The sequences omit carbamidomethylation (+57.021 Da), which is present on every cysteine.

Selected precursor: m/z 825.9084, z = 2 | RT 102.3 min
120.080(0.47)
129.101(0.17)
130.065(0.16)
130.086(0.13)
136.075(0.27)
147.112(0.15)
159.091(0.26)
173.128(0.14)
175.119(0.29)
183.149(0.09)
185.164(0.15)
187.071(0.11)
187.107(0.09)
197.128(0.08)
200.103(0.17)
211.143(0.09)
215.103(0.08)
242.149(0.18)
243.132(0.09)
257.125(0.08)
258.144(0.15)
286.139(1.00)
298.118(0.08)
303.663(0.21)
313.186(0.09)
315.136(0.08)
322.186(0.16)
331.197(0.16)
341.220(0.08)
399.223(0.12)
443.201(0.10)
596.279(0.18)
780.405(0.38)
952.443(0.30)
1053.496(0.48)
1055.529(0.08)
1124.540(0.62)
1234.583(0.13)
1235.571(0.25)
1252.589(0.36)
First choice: no peptide assigned
Neutral mass: 1649.802 Da

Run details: Organisms in this study: Caenorhabditis elegans and Homo sapiens. Proteins were subjected to digestion with trypsin. MS2 spectra: HCD, acquired on Q Exactive HF.